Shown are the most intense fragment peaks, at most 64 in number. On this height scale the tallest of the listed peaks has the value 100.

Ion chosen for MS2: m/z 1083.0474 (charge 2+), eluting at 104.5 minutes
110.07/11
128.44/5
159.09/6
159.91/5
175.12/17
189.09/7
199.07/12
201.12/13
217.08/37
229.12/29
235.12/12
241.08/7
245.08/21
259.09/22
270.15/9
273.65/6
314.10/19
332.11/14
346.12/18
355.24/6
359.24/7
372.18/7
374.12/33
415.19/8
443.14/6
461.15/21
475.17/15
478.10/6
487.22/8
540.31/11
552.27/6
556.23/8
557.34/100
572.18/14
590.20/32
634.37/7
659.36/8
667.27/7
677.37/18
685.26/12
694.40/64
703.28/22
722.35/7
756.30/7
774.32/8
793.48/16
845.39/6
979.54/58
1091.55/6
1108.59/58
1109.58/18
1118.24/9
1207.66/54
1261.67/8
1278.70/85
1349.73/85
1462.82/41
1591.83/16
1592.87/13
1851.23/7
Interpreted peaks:
110.07: immonium H
159.09: immonium W
175.12: y1
189.09: internal DT-CO
199.07: internal DT-H2O
201.12: a2
217.08: internal DT
229.12: b2
235.12: internal HP
241.08: internal EE-H2O
245.08: internal DE
259.09: internal EE
270.15: internal PTA
314.10: internal DTD-H2O
332.11: internal DTD
346.12: internal TDE
359.24: y3
372.18: internal EEL
374.12: internal DEE
461.15: internal DTDE
475.17: internal TDEE
540.31: y5-NH3
556.23: b5-H2O
557.34: y5
677.37: y6-NH3
685.26: b6-H2O
694.40: y6
703.28: b6
979.54: y8
1108.59: y9
1207.66: y10
1261.67: y11-NH3
1278.70: y11
1349.73: y12
1462.82: y13
Proposed sequence: IDTDEELAAVEWVHPTAIR (99%)
Calculated mass: 2164.0800 Da | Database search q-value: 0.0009 | Precursor neutral mass: 2164.080 Da | Peptide ends: one end was not made by the enzyme | Order not fixed by the main ion series: I1-D2, T3-E6, W12-V13, P15-T16, A17-I18

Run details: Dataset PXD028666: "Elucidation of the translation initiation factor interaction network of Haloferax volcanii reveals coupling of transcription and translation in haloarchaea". The sample was sourced from Haloferax volcanii. Nickel-chelating Sepharose affinity eluates dialyzed, trypsin digested, C18 desalted; nanoLC on 50 cm C18 column, Orbitrap Velos Pro, data-dependent CID or HCD MS/MS; Proteome Discoverer SEQUEST search. The proteins underwent trypsin digestion. The mass spectrometer used was LTQ Orbitrap Velos, with HCD as the fragmentation method.